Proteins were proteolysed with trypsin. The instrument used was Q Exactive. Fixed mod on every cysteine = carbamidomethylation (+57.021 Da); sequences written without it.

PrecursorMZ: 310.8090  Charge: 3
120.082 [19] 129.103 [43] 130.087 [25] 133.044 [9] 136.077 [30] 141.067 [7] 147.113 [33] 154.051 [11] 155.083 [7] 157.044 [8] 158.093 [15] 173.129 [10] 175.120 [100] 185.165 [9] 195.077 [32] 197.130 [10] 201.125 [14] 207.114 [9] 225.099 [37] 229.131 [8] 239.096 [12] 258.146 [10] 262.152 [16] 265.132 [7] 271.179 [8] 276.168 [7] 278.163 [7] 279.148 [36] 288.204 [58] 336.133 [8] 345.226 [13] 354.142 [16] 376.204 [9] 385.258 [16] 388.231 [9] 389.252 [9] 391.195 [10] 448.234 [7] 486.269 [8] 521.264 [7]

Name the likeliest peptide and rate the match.
SHEECLR
Estimated confidence: fairly confident

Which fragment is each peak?
| m/z | ion |
|---|---|
| 133.04 | immonium C(cam) |
| 158.09 | y1-NH3 |
| 175.12 | y1 |
| 225.10 | b2 |
| 271.18 | y2-NH3 |
| 288.20 | y2 |
| 336.13 | b3-H2O |
| 354.14 | b3 |
| 448.23 | y3 |

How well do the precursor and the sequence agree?
Theoretical m/z = 310.8081, thus error = +2.8 ppm.

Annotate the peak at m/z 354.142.
The ion b3 gives the peak at m/z 354.142; it corresponds to the first 3 residues (SHE), charge 1+.